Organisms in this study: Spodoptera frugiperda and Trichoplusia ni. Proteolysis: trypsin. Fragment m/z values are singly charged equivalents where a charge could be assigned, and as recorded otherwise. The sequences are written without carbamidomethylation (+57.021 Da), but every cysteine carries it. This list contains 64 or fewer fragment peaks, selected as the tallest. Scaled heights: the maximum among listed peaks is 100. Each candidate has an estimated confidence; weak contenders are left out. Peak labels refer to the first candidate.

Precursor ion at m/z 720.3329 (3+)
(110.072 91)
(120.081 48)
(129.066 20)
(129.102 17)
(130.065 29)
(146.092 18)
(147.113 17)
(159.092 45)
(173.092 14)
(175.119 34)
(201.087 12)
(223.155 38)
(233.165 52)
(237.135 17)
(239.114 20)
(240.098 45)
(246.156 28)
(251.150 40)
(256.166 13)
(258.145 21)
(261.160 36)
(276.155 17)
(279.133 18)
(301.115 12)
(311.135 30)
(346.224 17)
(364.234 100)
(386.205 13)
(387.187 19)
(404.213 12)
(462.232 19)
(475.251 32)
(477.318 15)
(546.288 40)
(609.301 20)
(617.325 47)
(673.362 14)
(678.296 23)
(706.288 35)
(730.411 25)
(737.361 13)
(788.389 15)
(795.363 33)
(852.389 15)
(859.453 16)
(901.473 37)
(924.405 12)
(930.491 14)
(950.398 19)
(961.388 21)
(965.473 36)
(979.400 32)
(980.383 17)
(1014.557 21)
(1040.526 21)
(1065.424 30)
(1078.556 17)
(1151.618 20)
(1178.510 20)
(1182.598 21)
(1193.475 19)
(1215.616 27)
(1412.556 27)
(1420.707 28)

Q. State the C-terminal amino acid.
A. K, that is, lysine.

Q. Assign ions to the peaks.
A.
  147.113 y(1) +K
  276.155 y(2) +E
  404.213 y(3) +Q
  475.251 y(4) +A
  546.288 y(5) +A
  617.325 y(6) +A
  730.411 y(7) +L
  859.453 y(8) +E
  930.491 y(9) +A
  129.102 y(1)-H2O
  258.145 y(2)-H2O
  386.205 y(3)-H2O
  387.187 y(3)-NH3
  239.114 b(2)-H2O
  240.098 b(2)-NH3
  706.288 b(6)-H2O
  979.400 b(8)-H2O
  980.383 b(8)-NH3
  1412.556 b(12)-NH3
  256.166 internal LAA
  110.072 immonium H
  159.092 immonium W

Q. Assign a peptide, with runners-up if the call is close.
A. QQENSHWSMTAELAAAQEK (secure)

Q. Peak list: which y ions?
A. y1, y2, y3, y4, y5, y6, y7, y8 and y9.

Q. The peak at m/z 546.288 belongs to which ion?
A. Peak at m/z 546.288, assigned y(5): the last 5 residues (AAQEK), charge 1+.